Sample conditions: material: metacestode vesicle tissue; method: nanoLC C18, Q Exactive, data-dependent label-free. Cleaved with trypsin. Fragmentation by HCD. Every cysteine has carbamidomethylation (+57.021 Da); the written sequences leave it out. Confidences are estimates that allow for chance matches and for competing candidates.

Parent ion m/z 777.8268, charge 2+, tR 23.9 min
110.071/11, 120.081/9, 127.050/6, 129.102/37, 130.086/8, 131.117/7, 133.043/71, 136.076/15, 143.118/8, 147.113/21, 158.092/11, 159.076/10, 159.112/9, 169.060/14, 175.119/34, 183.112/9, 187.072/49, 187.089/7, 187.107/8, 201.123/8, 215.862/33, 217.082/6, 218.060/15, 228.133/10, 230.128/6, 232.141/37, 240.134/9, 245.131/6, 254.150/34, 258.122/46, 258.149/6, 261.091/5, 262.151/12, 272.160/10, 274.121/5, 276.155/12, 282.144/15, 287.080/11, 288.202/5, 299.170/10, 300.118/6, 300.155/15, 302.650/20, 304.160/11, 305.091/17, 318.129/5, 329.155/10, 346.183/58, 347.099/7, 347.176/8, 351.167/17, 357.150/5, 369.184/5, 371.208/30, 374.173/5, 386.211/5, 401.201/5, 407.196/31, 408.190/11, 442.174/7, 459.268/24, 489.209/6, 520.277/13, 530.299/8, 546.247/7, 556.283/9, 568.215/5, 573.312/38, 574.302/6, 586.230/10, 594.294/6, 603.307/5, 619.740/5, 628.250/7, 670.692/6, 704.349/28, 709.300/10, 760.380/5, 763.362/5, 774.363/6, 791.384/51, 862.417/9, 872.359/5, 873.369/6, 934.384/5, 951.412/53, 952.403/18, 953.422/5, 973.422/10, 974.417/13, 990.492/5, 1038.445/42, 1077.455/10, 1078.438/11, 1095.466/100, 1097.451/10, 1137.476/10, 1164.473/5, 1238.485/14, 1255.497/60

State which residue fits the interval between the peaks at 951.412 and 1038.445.
A gap of 87.033 fits serine (S), residue mass 87.032.

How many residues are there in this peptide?
14 residues in total.

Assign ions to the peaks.
* 175.119 = y1 +R
* 232.141 = y2 +G
* 346.183 = y3 +N
* 459.268 = y4 +I
* 573.312 = y5 +N
* 704.349 = y6 +M
* 791.384 = y7 +S
* 951.412 = y8 +C
* 1038.445 = y9 +S
* 1095.466 = y10 +G
* 1255.497 = y11 +C
* 628.250 = y11^2+
* 187.072 = b2 +EG
* 300.155 = b3 +I
* 158.092 = y1-NH3
* 329.155 = y3-NH3
* 556.283 = y5-NH3
* 774.363 = y7-NH3
* 934.384 = y8-NH3
* 1077.455 = y10-H2O
* 1078.438 = y10-NH3
* 619.740 = y11-NH3^2+
* 169.060 = b2-H2O
* 282.144 = b3-H2O
* 442.174 = b4-H2O
* 586.230 = b6-H2O
* 159.076 = a2
* 272.160 = a3
* 218.060 = int CG
* 228.133 = int NI
* 274.121 = int IC
* 287.080 = int CGS-H2O
* 305.091 = int CGS
* 133.043 = imm C(cam)

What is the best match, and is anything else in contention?
EGICGSCSMNINGR
Assignment confidence: 99%

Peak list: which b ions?
b2 and b3.

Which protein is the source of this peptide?
Succinate dehydrogenase [ubiquinone] iron-sulfur subunit, mitochondrial (SDHB1, A0A1Z4EAX0), residues 74 to 87 (not unique: other genes encoding it, 1).